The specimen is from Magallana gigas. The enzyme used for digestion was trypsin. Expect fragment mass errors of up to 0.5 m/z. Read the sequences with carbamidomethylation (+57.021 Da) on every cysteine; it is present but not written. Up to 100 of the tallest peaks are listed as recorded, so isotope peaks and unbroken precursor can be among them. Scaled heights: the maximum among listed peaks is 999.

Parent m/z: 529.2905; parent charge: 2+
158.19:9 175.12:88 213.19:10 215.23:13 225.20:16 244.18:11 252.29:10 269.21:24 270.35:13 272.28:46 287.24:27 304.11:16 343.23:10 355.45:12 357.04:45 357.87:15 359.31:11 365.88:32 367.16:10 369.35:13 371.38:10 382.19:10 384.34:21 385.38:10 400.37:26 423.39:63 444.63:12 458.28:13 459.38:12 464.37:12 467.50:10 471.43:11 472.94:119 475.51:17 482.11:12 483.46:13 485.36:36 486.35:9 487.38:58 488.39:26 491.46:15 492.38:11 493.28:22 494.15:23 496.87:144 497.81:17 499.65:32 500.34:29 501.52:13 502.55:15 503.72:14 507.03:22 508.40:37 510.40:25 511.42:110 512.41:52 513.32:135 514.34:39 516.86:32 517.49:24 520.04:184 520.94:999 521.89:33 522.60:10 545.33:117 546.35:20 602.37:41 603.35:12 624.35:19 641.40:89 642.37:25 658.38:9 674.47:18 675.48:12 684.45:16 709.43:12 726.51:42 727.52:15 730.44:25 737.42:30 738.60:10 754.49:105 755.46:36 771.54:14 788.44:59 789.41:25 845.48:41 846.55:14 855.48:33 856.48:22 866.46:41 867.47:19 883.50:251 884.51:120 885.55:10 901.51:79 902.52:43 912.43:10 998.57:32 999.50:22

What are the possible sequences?
RINEQIER
Confidence: 99%

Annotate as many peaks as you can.
y_1 175.12
y_2-NH3 287.24
b_3 384.34
a_4 485.36
b_4 513.32
b_4 isotope 514.34
prec-H2O++ 520.04
y_4 545.33
y_4 isotope 546.35
b_5 641.40
b_5 isotope 642.37
b_6-NH3 737.42
b_6-NH3 isotope 738.60
b_6 754.49
b_6 isotope 755.46
y_6 788.44
y_6 isotope 789.41
a_7 855.48
b_7-NH3 866.46
b_7-NH3 isotope 867.47
b_7 883.50
y_7 901.51
y_7 isotope 902.52

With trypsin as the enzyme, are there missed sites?
1, on the C-terminal side of R1.

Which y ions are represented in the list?
y1, y4, y6 and y7.

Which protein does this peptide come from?
Guanine nucleotide-binding protein subunit alpha (CGI_10011708, K1QAV0), residues 14 to 21.